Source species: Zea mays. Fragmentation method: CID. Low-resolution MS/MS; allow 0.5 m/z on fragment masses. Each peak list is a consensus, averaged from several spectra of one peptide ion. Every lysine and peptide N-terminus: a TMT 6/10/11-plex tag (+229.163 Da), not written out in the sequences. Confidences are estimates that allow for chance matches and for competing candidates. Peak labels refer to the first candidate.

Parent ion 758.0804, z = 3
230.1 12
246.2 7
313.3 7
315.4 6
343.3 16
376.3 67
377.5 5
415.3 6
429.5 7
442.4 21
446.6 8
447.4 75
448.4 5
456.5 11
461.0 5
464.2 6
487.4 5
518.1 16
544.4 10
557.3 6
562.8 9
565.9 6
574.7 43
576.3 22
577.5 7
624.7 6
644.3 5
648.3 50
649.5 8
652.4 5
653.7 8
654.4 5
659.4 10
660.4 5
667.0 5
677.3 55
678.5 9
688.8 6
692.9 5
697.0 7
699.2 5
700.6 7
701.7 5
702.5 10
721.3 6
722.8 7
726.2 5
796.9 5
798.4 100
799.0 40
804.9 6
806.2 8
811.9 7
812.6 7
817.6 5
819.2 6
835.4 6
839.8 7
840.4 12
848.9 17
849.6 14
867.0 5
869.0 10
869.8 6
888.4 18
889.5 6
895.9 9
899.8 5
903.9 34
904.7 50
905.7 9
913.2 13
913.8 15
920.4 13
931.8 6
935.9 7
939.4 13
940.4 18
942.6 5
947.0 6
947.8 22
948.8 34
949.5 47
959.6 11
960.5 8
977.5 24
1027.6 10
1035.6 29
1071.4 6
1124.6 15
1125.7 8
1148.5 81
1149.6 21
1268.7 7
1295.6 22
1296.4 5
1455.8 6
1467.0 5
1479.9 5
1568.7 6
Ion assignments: 376.3 = y1 +K, 447.4 = y2 +A, 576.3 = y3 +E, 677.3 = y4 +T, 806.2 = y5 +E, 920.4 = y6 +N, 977.5 = y7 +G, 1124.6 = y8 +F, 562.8 = y8++, 692.9 = y10++ +FI, 442.4 = b2 +VL, 702.5 = b4 +PY, 888.4 = b6 +AD, 1035.6 = b7 +F, 1148.5 = b8 +I, 574.7 = b8++, 1295.6 = b9 +F, 648.3 = b9++, 798.4 = b12++ +GNE, 848.9 = b13++ +T, 913.8 = b14++ +E, 948.8 = b15++ +A, 659.4 = y4-H2O, 959.6 = y7-H2O, 904.7 = b14-H2O++, 377.5 = y1 isotope, 448.4 = y2 isotope, 678.5 = y4 isotope, 889.5 = b6 isotope, 1125.7 = y8 isotope, 1149.6 = b8 isotope, 1296.4 = b9 isotope
Candidate sequences:
1) VLPYADFIFGNETEAK, 99%
Formula: C101[13C]8H164N20[15N]2O30 | Theoretical neutral mass: 2271.2193 Da | Explained intensity: 58% | Bond coverage: 12 of 15